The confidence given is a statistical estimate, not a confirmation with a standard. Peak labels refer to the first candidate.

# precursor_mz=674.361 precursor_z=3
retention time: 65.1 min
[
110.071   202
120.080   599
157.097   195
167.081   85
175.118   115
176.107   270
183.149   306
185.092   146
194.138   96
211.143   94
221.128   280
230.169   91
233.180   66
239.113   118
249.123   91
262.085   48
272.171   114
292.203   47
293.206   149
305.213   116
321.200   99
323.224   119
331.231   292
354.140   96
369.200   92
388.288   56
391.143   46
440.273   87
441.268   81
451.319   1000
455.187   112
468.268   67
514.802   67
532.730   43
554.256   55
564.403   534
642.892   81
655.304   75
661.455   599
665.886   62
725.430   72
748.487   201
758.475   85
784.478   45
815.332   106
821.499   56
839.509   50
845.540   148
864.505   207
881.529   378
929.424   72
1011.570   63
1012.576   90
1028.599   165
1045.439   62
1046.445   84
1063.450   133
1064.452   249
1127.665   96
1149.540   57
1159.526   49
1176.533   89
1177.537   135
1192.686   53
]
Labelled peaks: 451.32 [y1 +K[TMTpro]], 564.40 [y2 +L], 661.46 [y3 +P], 331.23 [y3 2+], 748.49 [y4 +S], 845.54 [y5 +P], 249.12 [b2 +FT], 1063.45 [b9], 1176.53 [b10 +L], 391.14 [b3-H2O], 1045.44 [b9-H2O], 221.13 [a2], 157.10 [int(PS-CO)], 167.08 [int(PS-H2O)], 183.15 [int(LP-CO)], 185.09 [int(PS)], 211.14 [int(LP)], 239.11 [int(TH)], 262.09 [int(TC[Carbamidomethyl])], 354.14 [int(HTD)], 455.19 [int(THTD)], 110.07 [Imm-H], 120.08 [Imm-F], 305.21 [cleaved tag]
Leading candidate: FTC[Carbamidomethyl]TVTHTDLPSPLK[TMTpro] 99%
Modifications: carbamidomethylation on C3 and a TMTpro tag on K15
Molecular formula: C84[13C]7H146N20[15N]2O27S
Calculated mass: 2020.0624 Da
Share of listed intensity explained: 58%
Measured neutral mass: 2020.061 Da
Order not shown by the fragments: F1-T2, C3-D9

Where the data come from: Sample origin: Homo sapiens. Digest: trypsin. How were the spectra acquired? On Orbitrap Exploris 480, using HCD.